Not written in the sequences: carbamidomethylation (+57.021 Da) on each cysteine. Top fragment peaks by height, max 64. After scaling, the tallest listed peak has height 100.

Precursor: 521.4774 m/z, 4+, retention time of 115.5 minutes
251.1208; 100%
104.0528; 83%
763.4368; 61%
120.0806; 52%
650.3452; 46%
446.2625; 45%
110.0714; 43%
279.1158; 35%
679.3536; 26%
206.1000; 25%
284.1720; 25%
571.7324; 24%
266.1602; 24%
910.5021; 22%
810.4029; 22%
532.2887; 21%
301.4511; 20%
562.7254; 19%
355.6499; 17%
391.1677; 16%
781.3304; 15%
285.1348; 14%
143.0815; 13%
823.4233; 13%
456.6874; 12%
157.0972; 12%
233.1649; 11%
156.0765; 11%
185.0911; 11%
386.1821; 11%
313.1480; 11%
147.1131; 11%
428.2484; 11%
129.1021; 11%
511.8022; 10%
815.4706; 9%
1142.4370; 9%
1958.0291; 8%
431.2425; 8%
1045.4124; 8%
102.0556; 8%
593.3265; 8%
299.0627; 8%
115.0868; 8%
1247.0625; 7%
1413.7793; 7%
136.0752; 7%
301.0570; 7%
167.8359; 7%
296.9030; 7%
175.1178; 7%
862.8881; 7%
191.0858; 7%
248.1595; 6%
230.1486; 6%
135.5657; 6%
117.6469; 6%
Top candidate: PSQMEHAMETMMFTFHK (99%)
PTMs: none; Mass error: -1.3 ppm; Bonds covered: 12 of 16; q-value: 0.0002; Precursor neutral mass: 2081.880 Da; Stretches of unproven order: P1-S2, M4-H6, E9-T10
Fragment annotation: 102.0556 (immonium E), 104.0528 (immonium M), 110.0714 (immonium H), 120.0806 (immonium F), 129.1021 (y(1)-H2O), 147.1131 (y(1)), 157.0972 (a(2)), 185.0911 (b(2)), 266.1602 (y(2)-H2O), 284.1720 (y(2)), 285.1348 (int FH), 313.1480 (b(3)), 355.6499 (b(6) 2+), 386.1821 (int TFH), 391.1677 (b(7) 2+), 431.2425 (y(3)), 456.6874 (b(8) 2+), 532.2887 (y(4)), 562.7254 (b(10)-H2O 2+), 571.7324 (b(10) 2+), 679.3536 (y(5)), 781.3304 (b(7)), 810.4029 (y(6))
Likely interfering peptide: MFLGFPTTK, 2+, precursor 521.27. Ions: 248.1595 (y(2)), 279.1158 (b(2)), 446.2625 (y(4)), 593.3265 (y(5)), 763.4368 (y(7)), 910.5021 (y(8))

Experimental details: Sample origin: Sus scrofa domesticus. The sample was digested using trypsin. Instrument used: Q Exactive HF. Fragmentation used: HCD.